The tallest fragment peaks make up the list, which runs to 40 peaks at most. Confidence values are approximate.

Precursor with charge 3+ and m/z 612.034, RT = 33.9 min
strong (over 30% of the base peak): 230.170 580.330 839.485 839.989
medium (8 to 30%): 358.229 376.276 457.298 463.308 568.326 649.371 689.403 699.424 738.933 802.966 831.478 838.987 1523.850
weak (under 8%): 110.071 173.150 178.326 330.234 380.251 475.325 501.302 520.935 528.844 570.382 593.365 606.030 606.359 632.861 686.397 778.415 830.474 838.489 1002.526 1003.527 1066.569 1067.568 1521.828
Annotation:
ion	m/z
intact tag	230.170
a1	330.234
b1	358.229
y1	376.276
b2	457.298
y2	463.308
b5²⁺	528.844
b3	570.382
b6²⁺	593.365
precursor-H2O³⁺	606.030
precursor-NH3³⁺	606.359
y7²⁺	632.861
y4	649.371
b8²⁺	686.397
y8²⁺	689.403
b4	699.424
y9²⁺	738.933
y5	778.415
Call: (tmt)-QVLEK(tmt)EGESK(tmt) (confidence 99%)
Chemical formula: C72[13C]12H143N16[15N]3O25 | Monoisotopic mass: 1833.0816 Da | Protein match: Nuclear mitotic apparatus protein 1 (NUMA1, Q14980) | Location: 1240-1249 | Observed mass: 1833.080 Da

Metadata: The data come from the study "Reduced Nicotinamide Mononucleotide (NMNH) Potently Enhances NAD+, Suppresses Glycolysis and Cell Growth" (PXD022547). The specimen is from Homo sapiens. The sample: material: cultured cells. Protease for the digest: trypsin. Fragmentation was carried out by HCD, with Orbitrap Fusion Lumos as the instrument.